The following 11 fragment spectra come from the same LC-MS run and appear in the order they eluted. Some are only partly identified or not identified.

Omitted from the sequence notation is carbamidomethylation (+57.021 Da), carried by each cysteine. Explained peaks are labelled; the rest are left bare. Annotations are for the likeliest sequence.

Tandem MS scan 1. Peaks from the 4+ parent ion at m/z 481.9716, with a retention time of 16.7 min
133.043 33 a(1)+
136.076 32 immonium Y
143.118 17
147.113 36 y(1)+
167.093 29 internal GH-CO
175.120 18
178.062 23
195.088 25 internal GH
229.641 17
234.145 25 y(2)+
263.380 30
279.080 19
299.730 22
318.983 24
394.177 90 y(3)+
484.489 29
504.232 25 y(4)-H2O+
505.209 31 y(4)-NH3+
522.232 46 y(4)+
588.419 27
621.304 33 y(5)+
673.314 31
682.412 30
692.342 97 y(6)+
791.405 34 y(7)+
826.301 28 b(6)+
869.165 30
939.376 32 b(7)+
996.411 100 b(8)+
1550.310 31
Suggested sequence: CYRCGEIGHVAVQCSK via the M+1 peak
How sure: very high, 99%
Molecular formula: C78H126N26O25S3

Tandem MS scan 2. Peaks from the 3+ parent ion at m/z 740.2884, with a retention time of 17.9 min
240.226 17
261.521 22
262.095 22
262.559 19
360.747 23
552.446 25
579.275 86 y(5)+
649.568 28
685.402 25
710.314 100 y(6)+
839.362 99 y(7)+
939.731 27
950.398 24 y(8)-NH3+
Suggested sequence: NTLMHSCSCCQEMSTSER via the M+1 peak
How sure: low, 60%

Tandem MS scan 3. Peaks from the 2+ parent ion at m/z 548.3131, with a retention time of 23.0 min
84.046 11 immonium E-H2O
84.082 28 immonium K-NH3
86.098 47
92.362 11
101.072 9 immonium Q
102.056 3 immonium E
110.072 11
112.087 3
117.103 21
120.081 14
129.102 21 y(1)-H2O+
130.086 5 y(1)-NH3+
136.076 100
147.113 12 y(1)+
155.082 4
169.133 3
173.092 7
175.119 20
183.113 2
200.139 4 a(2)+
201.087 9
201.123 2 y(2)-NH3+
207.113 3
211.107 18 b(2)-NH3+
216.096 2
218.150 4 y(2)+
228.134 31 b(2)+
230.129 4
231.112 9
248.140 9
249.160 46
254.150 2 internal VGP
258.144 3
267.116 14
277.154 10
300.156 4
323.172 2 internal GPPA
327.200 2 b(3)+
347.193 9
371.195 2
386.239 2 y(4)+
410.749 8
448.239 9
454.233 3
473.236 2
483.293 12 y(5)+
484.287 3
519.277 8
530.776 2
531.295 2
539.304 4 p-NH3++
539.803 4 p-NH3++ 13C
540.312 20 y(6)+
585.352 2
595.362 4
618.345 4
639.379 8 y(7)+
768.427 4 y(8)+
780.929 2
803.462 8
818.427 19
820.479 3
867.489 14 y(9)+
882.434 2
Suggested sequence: VQVEVGPPAAK via the M+1 peak
How sure: very high, 99%
Molecular formula: C49H83N13O15

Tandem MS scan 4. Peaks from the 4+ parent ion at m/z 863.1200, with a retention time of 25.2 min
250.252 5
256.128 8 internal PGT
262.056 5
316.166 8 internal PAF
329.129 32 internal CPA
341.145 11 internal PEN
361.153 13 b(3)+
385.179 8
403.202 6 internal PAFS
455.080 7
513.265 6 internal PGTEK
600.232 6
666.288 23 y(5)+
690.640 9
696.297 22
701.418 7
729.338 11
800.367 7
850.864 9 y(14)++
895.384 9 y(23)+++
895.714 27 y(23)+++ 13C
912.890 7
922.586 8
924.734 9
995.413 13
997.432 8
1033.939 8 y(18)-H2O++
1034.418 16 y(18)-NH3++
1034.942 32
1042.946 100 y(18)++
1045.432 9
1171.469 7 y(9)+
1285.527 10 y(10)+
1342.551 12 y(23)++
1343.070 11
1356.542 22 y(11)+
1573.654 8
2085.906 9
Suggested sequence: TVCPAFSPENCVPGTEKTDANGCCKTCTER via the M+3 peak
How sure: high, 85%
Molecular formula: C137H220N42O52S5

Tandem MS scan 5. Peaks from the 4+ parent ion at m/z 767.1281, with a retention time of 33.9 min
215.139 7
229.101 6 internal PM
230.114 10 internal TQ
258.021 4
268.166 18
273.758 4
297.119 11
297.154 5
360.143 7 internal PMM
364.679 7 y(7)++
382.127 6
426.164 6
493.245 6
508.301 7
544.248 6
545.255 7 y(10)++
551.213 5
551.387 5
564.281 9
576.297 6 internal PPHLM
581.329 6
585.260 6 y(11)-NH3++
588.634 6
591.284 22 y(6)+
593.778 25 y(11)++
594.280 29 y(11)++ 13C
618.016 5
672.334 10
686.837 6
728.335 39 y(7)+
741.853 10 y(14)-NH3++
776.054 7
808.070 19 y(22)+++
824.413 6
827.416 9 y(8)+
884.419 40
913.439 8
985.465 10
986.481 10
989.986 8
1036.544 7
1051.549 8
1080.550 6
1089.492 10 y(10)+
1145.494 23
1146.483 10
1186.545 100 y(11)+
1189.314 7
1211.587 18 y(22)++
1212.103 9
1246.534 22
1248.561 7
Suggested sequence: VTQGQEPPHLMSLFQGKPMMVHNGGTSR via the M+1 peak
How sure: low, 60%

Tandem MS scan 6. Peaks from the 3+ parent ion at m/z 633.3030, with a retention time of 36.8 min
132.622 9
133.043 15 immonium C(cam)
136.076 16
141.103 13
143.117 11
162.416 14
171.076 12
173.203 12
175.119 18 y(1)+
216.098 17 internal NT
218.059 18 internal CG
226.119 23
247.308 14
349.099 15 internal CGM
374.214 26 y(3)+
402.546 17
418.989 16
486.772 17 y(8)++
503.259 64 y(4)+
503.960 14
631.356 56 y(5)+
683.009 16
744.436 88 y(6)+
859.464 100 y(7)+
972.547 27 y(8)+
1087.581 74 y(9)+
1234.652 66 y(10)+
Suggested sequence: VCGMNTFDIDLKEAQR via the M+1 peak
How sure: very high, 99%
Molecular formula: C79H129N23O27S2

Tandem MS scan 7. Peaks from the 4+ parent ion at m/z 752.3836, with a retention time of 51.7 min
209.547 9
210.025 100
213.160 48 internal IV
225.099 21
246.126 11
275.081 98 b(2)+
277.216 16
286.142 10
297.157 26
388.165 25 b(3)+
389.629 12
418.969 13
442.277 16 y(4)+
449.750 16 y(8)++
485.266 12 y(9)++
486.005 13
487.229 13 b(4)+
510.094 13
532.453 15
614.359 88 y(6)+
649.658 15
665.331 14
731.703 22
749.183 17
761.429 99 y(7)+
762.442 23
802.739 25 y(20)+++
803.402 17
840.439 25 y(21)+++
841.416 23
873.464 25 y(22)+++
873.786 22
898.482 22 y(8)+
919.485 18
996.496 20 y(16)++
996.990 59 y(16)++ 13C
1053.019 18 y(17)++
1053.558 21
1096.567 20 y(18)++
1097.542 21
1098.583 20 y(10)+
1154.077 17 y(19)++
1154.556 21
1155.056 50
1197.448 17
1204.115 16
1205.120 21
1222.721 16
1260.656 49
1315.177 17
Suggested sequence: NCIVLVDSLPYRQWYEAHFATPLGR via the M+1 peak
How sure: very high, 98%
Molecular formula: C138H205N37O37S

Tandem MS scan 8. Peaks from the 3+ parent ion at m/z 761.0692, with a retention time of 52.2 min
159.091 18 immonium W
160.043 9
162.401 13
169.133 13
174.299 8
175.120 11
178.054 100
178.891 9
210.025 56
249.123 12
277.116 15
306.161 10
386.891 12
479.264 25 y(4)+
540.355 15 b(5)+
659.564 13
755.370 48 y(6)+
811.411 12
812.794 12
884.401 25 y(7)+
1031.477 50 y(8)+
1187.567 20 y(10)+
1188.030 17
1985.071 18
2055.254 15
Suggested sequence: AKQIVWNGPVGVFEFENFAK via the M+1 peak
How sure: high, 85%
Molecular formula: C109H158N26O28

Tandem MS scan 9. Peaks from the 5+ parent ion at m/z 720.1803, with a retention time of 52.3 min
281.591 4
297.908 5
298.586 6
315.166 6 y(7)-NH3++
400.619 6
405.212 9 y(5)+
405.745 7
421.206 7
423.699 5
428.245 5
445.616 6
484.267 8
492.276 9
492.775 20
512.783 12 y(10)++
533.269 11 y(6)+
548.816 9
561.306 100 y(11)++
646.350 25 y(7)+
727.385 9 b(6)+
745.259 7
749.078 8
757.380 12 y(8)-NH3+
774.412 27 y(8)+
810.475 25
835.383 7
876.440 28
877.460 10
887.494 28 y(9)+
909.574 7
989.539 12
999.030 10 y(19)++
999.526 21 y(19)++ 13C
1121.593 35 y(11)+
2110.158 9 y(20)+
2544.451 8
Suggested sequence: AYQHKVGNIIETMITEAFIKADPHIQIQGSGGK via the M+2 peak
How sure: high, 85%
Close rivals: AYQHKVGN[Deamidated]IIETMITEAFIKADPHIQIQGSGGK via the M+1 peak (very low, 5%)
Molecular formula: C160H256N44O48S

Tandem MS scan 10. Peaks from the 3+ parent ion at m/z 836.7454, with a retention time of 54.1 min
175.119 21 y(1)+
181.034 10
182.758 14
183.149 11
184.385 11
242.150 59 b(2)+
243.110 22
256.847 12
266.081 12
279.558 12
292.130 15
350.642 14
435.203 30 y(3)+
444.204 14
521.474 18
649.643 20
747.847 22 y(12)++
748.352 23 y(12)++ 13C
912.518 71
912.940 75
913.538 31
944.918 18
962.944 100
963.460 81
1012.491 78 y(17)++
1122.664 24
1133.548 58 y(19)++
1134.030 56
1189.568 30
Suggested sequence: LQNQVTSLEEQLMSLRSDMER via the M+1 peak
How sure: high, 90%
Molecular formula: C102H175N31O38S2

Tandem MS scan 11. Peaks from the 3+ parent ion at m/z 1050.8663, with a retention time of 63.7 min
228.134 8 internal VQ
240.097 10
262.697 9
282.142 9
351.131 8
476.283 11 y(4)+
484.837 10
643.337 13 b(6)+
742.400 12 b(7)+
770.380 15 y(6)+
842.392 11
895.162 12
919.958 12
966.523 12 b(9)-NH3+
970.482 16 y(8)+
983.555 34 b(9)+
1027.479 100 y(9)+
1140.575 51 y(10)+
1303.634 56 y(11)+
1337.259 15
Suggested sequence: DSAQKLVQLPTTTDSFLYLGAEYMSTIR via the M+2 peak
How sure: high, 90%
Molecular formula: C140H222N34O46S

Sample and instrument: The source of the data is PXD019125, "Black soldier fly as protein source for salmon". organism=Salmo salar. The study tested how diets with graded levels of black soldier fly larvae meal or paste, replacing part of the protein of a fishmeal and plant protein control diet, affect gut health, immune response and the skin mucus proteome of pre-smolt Atlantic salmon. Seven diets (two controls, three larvae meal levels, two larvae paste levels) were fed to triplicate tanks for seven weeks, and skin mucus from three fish per diet was analysed by label-free proteomics. Sample conditions: material: skin mucus; time: 7 weeks of feeding. Digestion enzyme: trypsin. Acquisition details: instrument Q Exactive, fragmentation HCD.